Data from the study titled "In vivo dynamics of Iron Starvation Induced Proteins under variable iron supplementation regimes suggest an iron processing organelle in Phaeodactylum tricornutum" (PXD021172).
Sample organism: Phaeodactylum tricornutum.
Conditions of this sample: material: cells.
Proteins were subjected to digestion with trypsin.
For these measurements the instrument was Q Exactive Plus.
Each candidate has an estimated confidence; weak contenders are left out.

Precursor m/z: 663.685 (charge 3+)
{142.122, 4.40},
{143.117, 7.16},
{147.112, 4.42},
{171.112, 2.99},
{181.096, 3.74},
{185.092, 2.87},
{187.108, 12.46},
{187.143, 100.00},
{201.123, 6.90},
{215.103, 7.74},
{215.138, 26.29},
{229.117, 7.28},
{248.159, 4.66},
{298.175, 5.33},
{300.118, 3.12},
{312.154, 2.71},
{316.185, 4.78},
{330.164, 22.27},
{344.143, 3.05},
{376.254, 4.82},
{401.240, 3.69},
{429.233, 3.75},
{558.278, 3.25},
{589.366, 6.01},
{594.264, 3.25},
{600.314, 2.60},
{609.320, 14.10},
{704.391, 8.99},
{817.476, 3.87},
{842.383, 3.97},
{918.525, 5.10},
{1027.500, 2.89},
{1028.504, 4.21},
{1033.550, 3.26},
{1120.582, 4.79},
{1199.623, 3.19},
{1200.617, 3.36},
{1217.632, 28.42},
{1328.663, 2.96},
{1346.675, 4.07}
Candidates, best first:
- TITLDVEPSDTIDNVKTK - almost certain, 99%
Molecular formula: C85H145N21O33
Theoretical neutral mass: 1988.0314 Da
Bonds covered: 13 of 17
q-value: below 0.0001
Order taken from the database: T1-I2, L4-V6, N14-V15
Interpreted peaks: 147.112 (y(1)) | 185.092 (int(PS)) | 187.108 (int(DV-CO)) | 187.143 (a(2)) | 201.123 (int(LD-CO)) | 215.103 (int(DV)) | 215.138 (b(2)) | 229.117 (int(LD)) | 248.159 (y(2)) | 298.175 (b(3)-H2O) | 300.118 (int(PSD)) | 312.154 (int(TLD-H2O)) | 316.185 (b(3)) | 330.164 (int(TLD)) | 344.143 (int(DVE)) | 376.254 (y(3)) | 429.233 (int(TLDV)) | 589.366 (y(5)) | 600.314 (y(11)-H2O++) | 609.320 (y(11)++) | 704.391 (y(6)) | 817.476 (y(7)) | 918.525 (y(8)) | 1033.550 (y(9)) | 1120.582 (y(10)) | 1199.623 (y(11)-H2O) | 1200.617 (y(11)-NH3) | 1217.632 (y(11)) | 1328.663 (y(12)-H2O) | 1346.675 (y(12))